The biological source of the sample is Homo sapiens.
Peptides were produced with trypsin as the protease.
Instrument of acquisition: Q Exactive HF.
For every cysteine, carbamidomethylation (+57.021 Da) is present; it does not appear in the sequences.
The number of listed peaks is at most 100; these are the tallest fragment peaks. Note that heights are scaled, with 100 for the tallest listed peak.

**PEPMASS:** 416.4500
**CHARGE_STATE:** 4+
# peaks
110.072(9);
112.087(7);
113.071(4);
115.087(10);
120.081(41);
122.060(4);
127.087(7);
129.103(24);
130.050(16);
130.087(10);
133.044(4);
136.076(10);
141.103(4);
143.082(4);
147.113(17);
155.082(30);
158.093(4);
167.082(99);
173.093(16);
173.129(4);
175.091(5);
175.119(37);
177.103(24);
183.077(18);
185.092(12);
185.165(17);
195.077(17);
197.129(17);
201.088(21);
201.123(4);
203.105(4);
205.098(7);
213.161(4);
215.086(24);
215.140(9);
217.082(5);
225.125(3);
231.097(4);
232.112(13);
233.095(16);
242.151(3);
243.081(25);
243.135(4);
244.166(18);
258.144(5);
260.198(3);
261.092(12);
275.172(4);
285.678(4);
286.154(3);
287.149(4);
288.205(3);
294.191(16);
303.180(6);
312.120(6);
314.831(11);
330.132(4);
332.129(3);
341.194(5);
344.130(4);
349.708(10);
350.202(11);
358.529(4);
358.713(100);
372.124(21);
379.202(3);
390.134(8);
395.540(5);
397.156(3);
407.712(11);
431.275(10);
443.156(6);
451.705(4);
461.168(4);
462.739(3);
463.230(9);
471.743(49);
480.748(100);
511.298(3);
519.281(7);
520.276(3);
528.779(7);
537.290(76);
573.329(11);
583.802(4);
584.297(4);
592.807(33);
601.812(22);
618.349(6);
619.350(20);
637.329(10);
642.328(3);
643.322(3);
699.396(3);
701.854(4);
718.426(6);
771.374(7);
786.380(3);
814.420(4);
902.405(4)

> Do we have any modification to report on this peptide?
Negative.

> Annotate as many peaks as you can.
175.119: y1; 303.180: y2; 431.275: y3; 294.191: y4^2+; 358.713: y5^2+; 480.748: y7^2+; 537.290: y8^2+; 358.529: y8^3+; 601.812: y9^2+; 637.329: y10^2+; 701.854: y11^2+; 261.092: b2; 390.134: b3; 461.168: b4; 158.093: y1-17; 286.154: y2-17; 285.678: y4-17^2+; 699.396: y5-17; 349.708: y5-18^2+; 350.202: y5-17^2+; 814.420: y6-17; 407.712: y6-17^2+; 471.743: y7-18^2+; 528.779: y8-17^2+; 592.807: y9-18^2+; 243.081: b2-18; 372.124: b3-18; 233.095: a2; 173.093: int EA-28; 183.077: int EA-18; 201.088: int EA; 215.140: int EL-28; 225.125: int EL-18; 243.135: int EL; 312.120: int EAE-18; 330.132: int EAE; 332.129: int MEA; 112.087: immonium R-17

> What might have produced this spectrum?
EMEAELEDERKQR
ID confidence: firm, 99%
Lower-ranked matches: none

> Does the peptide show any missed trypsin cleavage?
2, located after R10 and K11.